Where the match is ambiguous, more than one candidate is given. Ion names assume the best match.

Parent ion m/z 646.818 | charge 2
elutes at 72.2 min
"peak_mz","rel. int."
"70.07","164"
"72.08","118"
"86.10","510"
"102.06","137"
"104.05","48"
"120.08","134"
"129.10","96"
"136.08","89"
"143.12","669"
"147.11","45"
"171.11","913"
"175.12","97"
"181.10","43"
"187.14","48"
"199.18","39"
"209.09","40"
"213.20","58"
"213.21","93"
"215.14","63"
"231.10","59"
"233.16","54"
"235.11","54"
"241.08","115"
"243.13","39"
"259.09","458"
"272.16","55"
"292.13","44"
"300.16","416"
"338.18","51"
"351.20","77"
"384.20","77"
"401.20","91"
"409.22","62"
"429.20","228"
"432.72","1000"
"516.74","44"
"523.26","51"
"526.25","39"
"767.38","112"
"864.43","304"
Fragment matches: 432.72 [y7++] | 171.11 [b2+] | 143.12 [a2+] | 86.10 [immonium L/I] | 259.09 [int. EE] | 300.16 [b3+] | 864.43 [y7+] | 429.20 [b4+] | 70.07 [immonium P] | 102.06 [immonium E] | 120.08 [immonium F] | 241.08 [int. EE-H2O] | 767.38 [y6+] | 175.12 [y1+] | 401.20 [a4+] | 136.08 [immonium Y] | 384.20 [y6++] | 215.14 [int. LE-CO] | 409.22 [y3+] | 231.10 [int. EE-CO] | 272.16 [a3+] | 235.11 [int. AY] | 338.18 [y2+] | 523.26 [y4+] | 526.25 [b5+] | 243.13 [int. LE]
Sequence: GLEEPPFNAYR
Confidence: 99%
Competing matches: -
Elemental formula: C59H85N15O18 | Protein match: Cupin 2 conserved barrel domain-containing protein (CNAG_03999, J9VLP1) | Location: 154-164 | Order not shown by the fragments: G1-L2, P6-F7

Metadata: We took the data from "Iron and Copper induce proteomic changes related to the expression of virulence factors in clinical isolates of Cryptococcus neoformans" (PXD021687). The sample was prepared from Cryptococcus neoformans VNI. Proteins were proteolysed with trypsin. MS used: Q Exactive HF.